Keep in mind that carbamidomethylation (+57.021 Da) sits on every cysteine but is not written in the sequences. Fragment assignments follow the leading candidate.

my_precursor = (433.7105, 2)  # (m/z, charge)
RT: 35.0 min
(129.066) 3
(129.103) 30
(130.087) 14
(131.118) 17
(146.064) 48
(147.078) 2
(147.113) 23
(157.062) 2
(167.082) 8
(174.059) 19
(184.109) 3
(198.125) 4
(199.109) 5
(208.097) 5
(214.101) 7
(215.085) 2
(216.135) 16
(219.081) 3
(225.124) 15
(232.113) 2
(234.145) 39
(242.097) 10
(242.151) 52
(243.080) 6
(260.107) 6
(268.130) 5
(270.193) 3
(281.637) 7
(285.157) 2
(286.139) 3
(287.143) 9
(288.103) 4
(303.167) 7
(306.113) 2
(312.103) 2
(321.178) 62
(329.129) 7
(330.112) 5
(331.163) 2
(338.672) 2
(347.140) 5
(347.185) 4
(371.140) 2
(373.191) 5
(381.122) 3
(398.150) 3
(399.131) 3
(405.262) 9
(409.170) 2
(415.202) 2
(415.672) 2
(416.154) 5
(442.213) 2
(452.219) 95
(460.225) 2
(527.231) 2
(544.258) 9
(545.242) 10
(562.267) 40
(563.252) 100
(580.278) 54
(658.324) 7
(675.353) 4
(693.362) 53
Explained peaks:
  147.11 y1 +K
  234.15 y2 +S
  321.18 y3 +S
  452.22 y4 +M
  580.28 y5 +Q
  693.36 y6 +I
  347.19 y6 2+
  174.06 b1 +[Acetyl]-M
  287.14 b2 +I
  415.20 b3 +Q
  129.10 y1-H2O
  130.09 y1-NH3
  216.14 y2-H2O
  303.17 y3-H2O
  562.27 y5-H2O
  563.25 y5-NH3
  281.64 y5-H2O 2+
  675.35 y6-H2O
  338.67 y6-NH3 2+
  146.06 a1
  219.08 int MS
  232.11 int QM-CO
  242.15 int IQ
  260.11 int QM
  288.10 int MSS-H2O
  306.11 int MSS
  329.13 int QMS-H2O
  347.14 int QMS
  373.19 int IQM
  460.23 int IQMS
Suggested sequence: [Acetyl]-MIQMSSK
Chance of being right: 0.99
Close rivals: n/a
Formula: C35H63N9O12S2
Explained intensity: 81%
Observed mass: 865.406 Da
Order taken from the database: none

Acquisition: The sample was obtained from Homo sapiens. Peptides were fragmented with HCD.